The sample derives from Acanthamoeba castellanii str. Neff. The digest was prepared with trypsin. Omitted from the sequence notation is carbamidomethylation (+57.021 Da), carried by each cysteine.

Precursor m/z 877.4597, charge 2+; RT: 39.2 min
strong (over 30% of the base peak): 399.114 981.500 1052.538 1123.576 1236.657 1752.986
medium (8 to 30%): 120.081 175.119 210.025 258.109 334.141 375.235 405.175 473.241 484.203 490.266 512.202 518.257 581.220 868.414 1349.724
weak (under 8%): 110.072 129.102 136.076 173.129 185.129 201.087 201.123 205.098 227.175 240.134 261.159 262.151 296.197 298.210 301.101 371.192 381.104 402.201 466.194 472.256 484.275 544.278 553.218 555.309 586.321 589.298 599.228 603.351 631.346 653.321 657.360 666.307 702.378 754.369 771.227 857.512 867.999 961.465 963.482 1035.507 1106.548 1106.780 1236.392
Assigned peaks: 175.119 y1, 262.151 y2, 375.235 y3, 490.266 y4, 653.321 y5, 754.369 y6, 868.414 y7, 981.500 y8, 1052.538 y9, 1123.576 y10, 1236.657 y11, 1349.724 y12, 205.098 b2, 334.141 b3, 405.175 b4, 518.257 b5, 631.346 b6, 702.378 b7, 472.256 y4-H2O, 473.241 y4-NH3, 963.482 y8-H2O, 1035.507 y9-NH3, 1106.548 y10-NH3, 603.351 a6, 173.129 internal LS-CO, 185.129 internal AL, 201.087 internal EA, 201.123 internal LS, 227.175 internal LL, 258.109 internal GEA, 298.210 internal ALL, 371.192 internal GEAL, 120.081 immonium F, 136.076 immonium Y
Matches:
* FGEALLAALNTYDLSR: 99%
Modified residues: none | Formula: C79H124N20O25 | Precursor mass error: +0.1 ppm | Explained intensity: 70% | Cleavages seen: 14 of 15 | Organism: Acanthamoeba castellanii | Neutral mass: 1752.905 Da